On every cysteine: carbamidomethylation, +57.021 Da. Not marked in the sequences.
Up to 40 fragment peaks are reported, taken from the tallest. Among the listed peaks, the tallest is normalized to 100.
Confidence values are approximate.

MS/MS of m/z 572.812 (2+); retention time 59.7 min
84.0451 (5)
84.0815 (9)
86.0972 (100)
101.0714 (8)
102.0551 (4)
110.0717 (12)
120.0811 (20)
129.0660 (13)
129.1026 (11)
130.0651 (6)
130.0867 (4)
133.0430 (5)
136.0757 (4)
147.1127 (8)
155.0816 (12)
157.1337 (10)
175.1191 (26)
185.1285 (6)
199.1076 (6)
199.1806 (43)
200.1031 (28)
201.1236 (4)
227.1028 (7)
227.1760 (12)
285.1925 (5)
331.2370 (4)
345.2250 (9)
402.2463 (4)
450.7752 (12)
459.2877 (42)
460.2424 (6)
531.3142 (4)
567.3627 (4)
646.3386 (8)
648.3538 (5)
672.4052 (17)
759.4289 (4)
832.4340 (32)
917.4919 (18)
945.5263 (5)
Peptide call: GAALCVLDVAR (confidence 0.99)
Theoretical neutral mass: 1143.6070 Da; Protein: Response regulator/chemotaxis protein CheW (MXAN_6032, Q1CZK6); Residues: 176-186; Protein's organism: Myxococcus xanthus
Explained peaks: 175.12: y1 | 345.23: y3 | 672.41: y6 | 832.43: y7 | 945.53: y8 | 129.07: b2 | 200.10: b3 | 101.07: a2 | 157.13: int AL-CO | 185.13: int AL | 86.10: imm. L/I | 133.04: imm. C(cam)
Looks chimeric with: LLSAIDAELAK (2+), giving 147.11: y1 | 227.18: b2 | 331.24: y3 | 531.31: y5 | 646.34: y6 | 759.43: y7 | 917.49: y9

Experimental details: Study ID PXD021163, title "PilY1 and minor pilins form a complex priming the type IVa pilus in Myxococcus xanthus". Sample species: Myxococcus xanthus DK 1622. Sample details: strain: DK1622 derivative. Protein cleavage by trypsin. Acquired on Q Exactive.